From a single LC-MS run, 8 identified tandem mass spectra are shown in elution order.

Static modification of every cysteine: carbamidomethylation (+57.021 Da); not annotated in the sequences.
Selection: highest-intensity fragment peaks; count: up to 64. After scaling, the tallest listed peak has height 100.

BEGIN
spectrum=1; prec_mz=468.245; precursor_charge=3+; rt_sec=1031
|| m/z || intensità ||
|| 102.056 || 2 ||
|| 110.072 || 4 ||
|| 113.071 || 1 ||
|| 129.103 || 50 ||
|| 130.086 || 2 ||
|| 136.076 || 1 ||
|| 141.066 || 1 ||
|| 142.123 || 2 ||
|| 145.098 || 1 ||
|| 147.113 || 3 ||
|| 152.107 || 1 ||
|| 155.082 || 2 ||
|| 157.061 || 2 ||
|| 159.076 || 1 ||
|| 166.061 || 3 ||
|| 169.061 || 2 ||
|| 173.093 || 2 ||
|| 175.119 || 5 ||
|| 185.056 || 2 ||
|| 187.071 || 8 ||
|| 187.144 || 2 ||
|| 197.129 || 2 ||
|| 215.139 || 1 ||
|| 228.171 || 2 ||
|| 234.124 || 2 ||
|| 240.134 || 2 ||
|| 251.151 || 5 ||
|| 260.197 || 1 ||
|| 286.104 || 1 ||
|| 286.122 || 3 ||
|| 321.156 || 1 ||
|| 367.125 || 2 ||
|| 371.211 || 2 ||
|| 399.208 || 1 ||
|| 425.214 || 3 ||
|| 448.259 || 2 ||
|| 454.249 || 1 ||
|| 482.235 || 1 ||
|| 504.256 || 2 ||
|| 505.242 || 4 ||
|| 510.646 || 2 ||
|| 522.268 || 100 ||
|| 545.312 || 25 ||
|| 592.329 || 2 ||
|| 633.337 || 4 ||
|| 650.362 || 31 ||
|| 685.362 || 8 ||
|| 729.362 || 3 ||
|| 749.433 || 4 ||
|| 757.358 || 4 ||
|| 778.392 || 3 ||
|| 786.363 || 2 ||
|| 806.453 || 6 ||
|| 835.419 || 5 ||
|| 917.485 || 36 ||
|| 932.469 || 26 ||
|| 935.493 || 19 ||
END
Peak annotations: 147.113 y_1; 592.329 y_5; 778.392 y_7; 835.419 y_8; 932.469 y_9; 215.139 b_2; 129.103 y_1-H2O; 130.086 y_1-NH3; 197.129 b_2-H2O; 187.144 a_2; 102.056 Imm-E
Best candidate: LTAANPGGESETKK (probable)
Mods: none
Chemical formula: C58H99N17O23
Cleavages seen: 6 of 13
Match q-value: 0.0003
Protein match: Outer membrane protein beta-barrel domain-containing protein (FUT82_03755, A0A0B7GZJ6)
Residues the ladder does not order: L1-T2, A3-N5, G8-E9, S10-K13
Likely interfering peptide: EGVKPSYR (2+, m/z 468.25): 175.119 y_1; 187.071 b_2; 425.214 y_3; 522.268 y_4; 650.362 y_5; 749.433 y_6; 806.453 y_7

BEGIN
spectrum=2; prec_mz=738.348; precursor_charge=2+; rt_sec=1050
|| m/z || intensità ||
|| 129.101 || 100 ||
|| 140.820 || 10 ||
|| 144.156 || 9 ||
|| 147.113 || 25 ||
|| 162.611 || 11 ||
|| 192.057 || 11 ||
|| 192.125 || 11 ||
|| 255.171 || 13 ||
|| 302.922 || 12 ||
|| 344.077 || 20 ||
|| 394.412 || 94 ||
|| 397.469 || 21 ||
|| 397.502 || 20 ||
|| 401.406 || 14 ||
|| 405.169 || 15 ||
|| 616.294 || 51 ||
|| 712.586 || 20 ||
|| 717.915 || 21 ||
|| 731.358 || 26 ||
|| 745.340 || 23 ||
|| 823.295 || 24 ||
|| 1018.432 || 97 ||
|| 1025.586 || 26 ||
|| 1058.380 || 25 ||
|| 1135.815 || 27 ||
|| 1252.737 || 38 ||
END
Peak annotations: 147.113 y_1; 616.294 y_5; 745.340 y_6; 1018.432 y_9; 731.358 b_7; 129.101 y_1-H2O
Best candidate: KTEVSADEPDEQK (probable)
Mods: none
Chemical formula: C60H98N16O27
Cleavages seen: 4 of 12
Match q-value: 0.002
Residues the ladder does not order: K1-V4, S5-D7, P9-Q12

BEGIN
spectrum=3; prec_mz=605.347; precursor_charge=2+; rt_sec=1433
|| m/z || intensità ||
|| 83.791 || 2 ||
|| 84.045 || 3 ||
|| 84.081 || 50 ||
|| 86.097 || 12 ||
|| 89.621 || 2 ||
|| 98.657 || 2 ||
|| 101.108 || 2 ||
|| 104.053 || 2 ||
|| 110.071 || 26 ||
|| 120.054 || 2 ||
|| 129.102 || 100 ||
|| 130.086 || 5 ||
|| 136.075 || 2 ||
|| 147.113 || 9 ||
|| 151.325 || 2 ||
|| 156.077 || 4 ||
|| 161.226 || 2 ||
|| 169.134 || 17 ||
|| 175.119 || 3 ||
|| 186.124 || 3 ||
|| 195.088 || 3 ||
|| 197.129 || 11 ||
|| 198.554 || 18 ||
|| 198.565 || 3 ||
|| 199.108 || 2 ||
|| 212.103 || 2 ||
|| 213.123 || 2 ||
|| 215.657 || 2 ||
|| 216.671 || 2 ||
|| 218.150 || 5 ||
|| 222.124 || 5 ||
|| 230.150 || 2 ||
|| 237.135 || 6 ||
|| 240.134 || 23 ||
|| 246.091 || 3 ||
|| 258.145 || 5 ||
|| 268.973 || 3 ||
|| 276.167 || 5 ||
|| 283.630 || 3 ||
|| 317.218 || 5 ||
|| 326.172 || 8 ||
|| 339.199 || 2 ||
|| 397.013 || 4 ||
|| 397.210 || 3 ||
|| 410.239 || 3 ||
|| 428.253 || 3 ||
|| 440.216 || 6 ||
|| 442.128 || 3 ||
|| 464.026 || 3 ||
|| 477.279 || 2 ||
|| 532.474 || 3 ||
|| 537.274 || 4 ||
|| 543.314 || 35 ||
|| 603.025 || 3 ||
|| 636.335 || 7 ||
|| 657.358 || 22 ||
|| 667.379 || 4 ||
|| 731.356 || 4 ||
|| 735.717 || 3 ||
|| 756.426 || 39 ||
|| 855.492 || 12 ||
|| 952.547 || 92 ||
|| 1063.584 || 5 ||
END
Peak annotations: 147.113 y_1; 218.150 y_2; 317.218 y_3; 543.314 y_5; 657.358 y_6; 756.426 y_7; 855.492 y_8; 428.253 y_8 2+; 952.547 y_9; 258.145 b_2; 667.379 b_6; 1063.584 b_10; 129.102 y_1-H2O; 130.086 y_1-NH3; 240.134 b_2-H2O; 101.108 a_1; 230.150 a_2; 169.134 PV-CO internal; 197.129 PV internal; 212.103 NP internal; 326.172 EPV internal; 397.210 PEVA internal; 410.239 PVVN internal; 440.216 VNPE internal; 636.335 PVVNPE internal; 84.045 Imm-E-H2O; 84.081 Imm-K-NH3
Best candidate: KEPVVNPEVAK (confident)
Mods: none
Chemical formula: C54H92N14O17
Cleavages seen: 8 of 10
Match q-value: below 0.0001
Protein match: Tetratricopeptide repeat protein (FUT82_13950, A0A0B7GUY7)
Residues the ladder does not order: K1-E2, P7-E8

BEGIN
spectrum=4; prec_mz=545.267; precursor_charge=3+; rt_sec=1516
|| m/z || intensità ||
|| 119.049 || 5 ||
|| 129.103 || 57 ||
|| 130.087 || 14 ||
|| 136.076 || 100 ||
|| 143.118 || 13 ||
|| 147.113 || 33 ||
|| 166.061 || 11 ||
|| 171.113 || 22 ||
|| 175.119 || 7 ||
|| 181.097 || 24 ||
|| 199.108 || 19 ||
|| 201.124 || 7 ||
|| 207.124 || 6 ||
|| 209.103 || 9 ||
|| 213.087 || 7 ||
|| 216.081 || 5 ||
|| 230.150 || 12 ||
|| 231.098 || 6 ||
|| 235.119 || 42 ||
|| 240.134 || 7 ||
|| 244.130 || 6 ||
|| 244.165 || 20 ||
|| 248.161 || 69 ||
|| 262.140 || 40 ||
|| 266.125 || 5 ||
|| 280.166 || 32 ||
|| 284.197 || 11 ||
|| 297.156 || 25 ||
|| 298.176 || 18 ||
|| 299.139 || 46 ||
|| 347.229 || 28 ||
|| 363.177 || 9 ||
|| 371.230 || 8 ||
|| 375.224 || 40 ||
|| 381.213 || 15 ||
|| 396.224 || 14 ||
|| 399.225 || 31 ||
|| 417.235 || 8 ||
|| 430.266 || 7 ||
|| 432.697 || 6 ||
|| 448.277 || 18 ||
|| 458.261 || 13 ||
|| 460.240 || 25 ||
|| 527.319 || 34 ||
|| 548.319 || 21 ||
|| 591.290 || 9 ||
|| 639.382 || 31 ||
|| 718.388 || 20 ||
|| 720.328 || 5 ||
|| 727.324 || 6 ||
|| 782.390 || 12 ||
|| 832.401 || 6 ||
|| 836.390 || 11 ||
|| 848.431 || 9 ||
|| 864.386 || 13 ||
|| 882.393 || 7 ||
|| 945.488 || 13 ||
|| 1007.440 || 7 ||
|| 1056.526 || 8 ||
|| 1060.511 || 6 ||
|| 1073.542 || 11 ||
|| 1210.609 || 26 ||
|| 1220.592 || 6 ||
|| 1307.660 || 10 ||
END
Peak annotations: 147.113 y_1; 248.161 y_2; 460.240 y_4; 832.401 y_7; 945.488 y_8; 1073.542 y_9; 1210.609 y_10; 1307.660 y_11; 129.103 y_1-H2O; 130.087 y_1-NH3; 230.150 y_2-H2O; 1056.526 y_9-NH3; 299.139 a_2; 363.177 PHQ internal; 591.290 PHQLD internal; 720.328 PHQLDE internal; 136.076 Imm-Y
Best candidate: YYPHQLDEKPDTK (confident)
Mods: none
Chemical formula: C74H108N18O24
Cleavages seen: 8 of 12
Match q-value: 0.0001
Residues the ladder does not order: D7-K9, P10-D11

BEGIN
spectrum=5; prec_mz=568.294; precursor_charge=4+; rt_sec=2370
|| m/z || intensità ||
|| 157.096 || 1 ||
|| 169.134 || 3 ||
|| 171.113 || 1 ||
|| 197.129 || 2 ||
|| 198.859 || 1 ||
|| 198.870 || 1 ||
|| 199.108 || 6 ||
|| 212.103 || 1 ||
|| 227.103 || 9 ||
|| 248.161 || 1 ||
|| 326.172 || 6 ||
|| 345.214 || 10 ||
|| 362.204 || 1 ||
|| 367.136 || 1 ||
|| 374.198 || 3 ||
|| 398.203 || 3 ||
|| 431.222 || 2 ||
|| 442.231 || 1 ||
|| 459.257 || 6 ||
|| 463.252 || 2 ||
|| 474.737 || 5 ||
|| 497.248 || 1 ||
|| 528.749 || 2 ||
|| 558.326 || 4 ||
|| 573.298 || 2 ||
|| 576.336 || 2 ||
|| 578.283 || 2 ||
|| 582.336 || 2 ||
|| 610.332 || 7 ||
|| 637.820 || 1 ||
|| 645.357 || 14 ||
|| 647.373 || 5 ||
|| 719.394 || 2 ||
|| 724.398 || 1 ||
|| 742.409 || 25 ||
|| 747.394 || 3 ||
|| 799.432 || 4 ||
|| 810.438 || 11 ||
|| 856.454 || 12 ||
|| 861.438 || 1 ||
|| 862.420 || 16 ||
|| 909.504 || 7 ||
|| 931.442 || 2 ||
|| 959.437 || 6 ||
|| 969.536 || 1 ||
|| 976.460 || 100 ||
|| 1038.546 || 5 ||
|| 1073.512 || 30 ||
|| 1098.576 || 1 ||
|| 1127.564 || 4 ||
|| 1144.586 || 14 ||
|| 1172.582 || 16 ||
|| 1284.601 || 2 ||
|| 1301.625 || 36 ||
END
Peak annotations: 248.161 y_2; 345.214 y_3; 459.257 y_4; 558.326 y_5; 645.357 y_6; 742.409 y_7; 799.432 y_8; 856.454 y_9; 969.536 y_10; 1098.576 y_11; 497.248 b_5; 610.332 b_6; 747.394 b_7; 374.198 b_7 2+; 862.420 b_8; 976.460 b_9; 1073.512 b_10; 1172.582 b_11; 1301.625 b_12; 442.231 y_4-NH3; 724.398 y_7-H2O; 959.437 b_9-NH3; 528.749 b_10-NH3 2+; 578.283 b_11-NH3 2+; 1284.601 b_12-NH3; 582.336 a_6; 719.394 a_7; 1144.586 a_11; 169.134 PV-CO internal; 171.113 LG internal; 197.129 PV internal; 199.108 PT internal; 212.103 NP internal; 326.172 PVE internal; 367.136 HDN internal; 398.203 PSVN internal
Best candidate: DRGPALHDNPVELGGPSVNPTK (confident)
Mods: none
Chemical formula: C97H156N30O33
Cleavages seen: 16 of 21
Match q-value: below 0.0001
Protein match: V-type ATP synthase beta chain (atpB, A0A0B7GT84)
Residues the ladder does not order: D1-A5, T21-K22

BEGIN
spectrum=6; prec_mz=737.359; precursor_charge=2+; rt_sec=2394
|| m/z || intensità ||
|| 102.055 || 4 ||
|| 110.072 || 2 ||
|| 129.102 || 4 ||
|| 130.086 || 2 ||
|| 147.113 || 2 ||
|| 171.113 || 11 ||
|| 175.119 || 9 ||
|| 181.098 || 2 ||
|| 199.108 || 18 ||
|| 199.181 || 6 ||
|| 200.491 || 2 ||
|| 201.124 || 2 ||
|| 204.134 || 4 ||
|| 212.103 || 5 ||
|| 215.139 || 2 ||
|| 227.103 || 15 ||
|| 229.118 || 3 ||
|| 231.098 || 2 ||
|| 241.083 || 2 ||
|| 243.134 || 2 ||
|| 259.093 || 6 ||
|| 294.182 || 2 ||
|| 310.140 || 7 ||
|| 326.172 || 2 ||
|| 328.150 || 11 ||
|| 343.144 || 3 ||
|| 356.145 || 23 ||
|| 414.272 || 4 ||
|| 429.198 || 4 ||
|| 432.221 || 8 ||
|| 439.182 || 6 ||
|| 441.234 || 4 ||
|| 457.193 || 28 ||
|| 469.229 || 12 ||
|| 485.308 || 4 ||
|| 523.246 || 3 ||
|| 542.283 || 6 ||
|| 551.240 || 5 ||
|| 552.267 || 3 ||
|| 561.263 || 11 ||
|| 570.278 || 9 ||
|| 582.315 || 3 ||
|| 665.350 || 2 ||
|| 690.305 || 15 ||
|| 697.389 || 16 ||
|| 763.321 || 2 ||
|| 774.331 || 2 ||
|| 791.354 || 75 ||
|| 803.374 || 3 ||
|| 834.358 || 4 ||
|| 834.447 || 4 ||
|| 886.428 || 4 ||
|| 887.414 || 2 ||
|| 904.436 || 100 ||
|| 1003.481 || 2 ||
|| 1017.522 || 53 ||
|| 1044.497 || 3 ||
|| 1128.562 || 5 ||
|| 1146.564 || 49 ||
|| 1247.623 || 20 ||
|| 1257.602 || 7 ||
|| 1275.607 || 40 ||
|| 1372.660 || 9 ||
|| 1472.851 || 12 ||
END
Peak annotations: 175.119 y_1; 432.221 y_3; 561.263 y_4; 690.305 y_5; 791.354 y_6; 904.436 y_7; 1017.522 y_8; 1146.564 y_9; 1275.607 y_10; 1372.660 y_11; 199.108 b_2; 328.150 b_3; 457.193 b_4; 570.278 b_5; 774.331 y_6-NH3; 886.428 y_7-H2O; 887.414 y_7-NH3; 1128.562 y_9-H2O; 1257.602 y_10-H2O; 181.098 b_2-H2O; 310.140 b_3-H2O; 439.182 b_4-H2O; 552.267 b_5-H2O; 665.350 b_6-H2O; 171.113 a_2; 429.198 a_4; 542.283 a_5; 215.139 IT internal; 227.103 PE internal; 231.098 TE internal; 241.083 EE-H2O internal; 243.134 EI internal; 259.093 EE internal; 356.145 PEE internal; 469.229 PEEI internal; 582.315 PEEII internal; 102.055 Imm-E
Best candidate: TPEEIITEEQER (confident)
Mods: none
Chemical formula: C61H100N16O26
Cleavages seen: 10 of 11
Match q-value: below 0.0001
Residues the ladder does not order: Q10-E11

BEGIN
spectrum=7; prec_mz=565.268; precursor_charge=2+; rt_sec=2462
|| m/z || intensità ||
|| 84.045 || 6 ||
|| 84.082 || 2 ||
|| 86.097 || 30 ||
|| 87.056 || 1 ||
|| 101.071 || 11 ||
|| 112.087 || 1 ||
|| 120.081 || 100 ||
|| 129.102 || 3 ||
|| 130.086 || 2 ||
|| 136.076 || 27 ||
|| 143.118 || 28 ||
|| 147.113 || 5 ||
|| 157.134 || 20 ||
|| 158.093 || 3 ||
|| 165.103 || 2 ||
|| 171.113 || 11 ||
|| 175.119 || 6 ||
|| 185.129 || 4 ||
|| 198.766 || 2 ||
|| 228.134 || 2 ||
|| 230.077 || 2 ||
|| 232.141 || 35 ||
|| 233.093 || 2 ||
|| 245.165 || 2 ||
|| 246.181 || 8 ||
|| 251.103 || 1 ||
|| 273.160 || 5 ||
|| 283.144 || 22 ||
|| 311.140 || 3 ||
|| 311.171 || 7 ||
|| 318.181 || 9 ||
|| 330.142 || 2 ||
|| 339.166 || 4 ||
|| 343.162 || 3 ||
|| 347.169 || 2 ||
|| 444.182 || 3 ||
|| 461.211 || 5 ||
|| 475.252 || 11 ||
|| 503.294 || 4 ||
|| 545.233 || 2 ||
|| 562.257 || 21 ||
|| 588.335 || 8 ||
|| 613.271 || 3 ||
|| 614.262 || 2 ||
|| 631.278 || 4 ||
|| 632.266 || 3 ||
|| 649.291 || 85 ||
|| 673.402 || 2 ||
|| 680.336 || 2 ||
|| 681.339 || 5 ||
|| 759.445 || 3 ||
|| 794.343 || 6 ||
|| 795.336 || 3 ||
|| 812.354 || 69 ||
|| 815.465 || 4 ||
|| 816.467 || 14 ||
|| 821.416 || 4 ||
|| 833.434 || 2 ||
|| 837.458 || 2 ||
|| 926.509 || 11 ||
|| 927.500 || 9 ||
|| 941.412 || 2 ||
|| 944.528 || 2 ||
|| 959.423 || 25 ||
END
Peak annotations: 175.119 y_1; 232.141 y_2; 347.169 y_3; 461.211 y_4; 562.257 y_5; 649.291 y_6; 812.354 y_7; 959.423 y_8; 171.113 b_2; 318.181 b_3; 158.093 y_1-NH3; 330.142 y_3-NH3; 444.182 y_4-NH3; 545.233 y_5-NH3; 631.278 y_6-H2O; 632.266 y_6-NH3; 794.343 y_7-H2O; 941.412 y_8-H2O; 143.118 a_2; 230.077 ND internal; 233.093 YS-H2O internal; 251.103 YS internal; 283.144 FY-CO internal; 311.140 FY internal; 86.097 Imm-L/I; 87.056 Imm-N; 112.087 Imm-R-NH3; 120.081 Imm-F; 136.076 Imm-Y
Best candidate: GLFYSTNDGR (confident)
Mods: none
Chemical formula: C49H72N14O17
Cleavages seen: 8 of 9
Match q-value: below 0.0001
Protein match: Exo-alpha-sialidase (TPHV1_130023, A0A0B7GVJ6)
Residues the ladder does not order: G1-L2

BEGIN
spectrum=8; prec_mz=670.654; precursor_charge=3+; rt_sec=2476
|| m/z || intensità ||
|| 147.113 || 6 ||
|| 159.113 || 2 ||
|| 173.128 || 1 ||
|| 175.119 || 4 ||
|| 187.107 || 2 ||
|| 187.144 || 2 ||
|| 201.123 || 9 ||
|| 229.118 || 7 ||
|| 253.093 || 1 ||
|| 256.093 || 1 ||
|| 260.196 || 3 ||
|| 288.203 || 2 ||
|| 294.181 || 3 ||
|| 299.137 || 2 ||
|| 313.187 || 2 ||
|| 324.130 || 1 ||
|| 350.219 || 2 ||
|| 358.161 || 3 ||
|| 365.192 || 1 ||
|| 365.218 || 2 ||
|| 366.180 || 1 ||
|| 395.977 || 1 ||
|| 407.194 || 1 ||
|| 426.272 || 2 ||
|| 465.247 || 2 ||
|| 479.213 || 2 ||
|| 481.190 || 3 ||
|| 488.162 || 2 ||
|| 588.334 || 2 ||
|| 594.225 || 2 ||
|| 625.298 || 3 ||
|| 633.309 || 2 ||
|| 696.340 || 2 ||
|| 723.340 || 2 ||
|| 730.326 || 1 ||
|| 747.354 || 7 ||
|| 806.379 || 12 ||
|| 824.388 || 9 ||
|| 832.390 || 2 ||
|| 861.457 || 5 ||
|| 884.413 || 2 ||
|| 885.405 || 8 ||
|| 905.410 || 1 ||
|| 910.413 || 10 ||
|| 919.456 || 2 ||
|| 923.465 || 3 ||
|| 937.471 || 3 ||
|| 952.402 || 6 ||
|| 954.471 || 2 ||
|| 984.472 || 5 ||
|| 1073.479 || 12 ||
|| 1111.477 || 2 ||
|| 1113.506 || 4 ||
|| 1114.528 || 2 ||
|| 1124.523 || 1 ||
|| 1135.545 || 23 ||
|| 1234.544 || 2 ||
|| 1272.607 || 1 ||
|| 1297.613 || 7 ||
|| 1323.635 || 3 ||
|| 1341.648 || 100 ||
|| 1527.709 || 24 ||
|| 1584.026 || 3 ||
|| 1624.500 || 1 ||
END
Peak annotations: 147.113 y_1; 260.196 y_2; 633.309 y_5; 747.354 y_6; 910.413 y_7; 1073.479 y_8; 350.219 b_3; 465.247 b_4; 723.340 b_7; 824.388 b_8; 937.471 b_9; 730.326 y_6-NH3; 1527.709 y_13-H2O; 806.379 b_8-H2O; 919.456 b_9-H2O; 358.161 EDL internal; 366.180 LHD internal; 488.162 NEED internal
Best candidate: VLHDGSNTLYYNEEDLK (confident)
Mods: none
Chemical formula: C88H132N22O32
Cleavages seen: 10 of 16
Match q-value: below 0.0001
Protein match: Mannonate dehydratase (uxuA, A0A0B7H3E3)
Residues the ladder does not order: V1-H3, G5-N7, E13-D15

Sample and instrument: Recorded for this sample: organism: Treponema phagedenis; material: cell pellet. Digested with trypsin. Spectrometer: Q Exactive.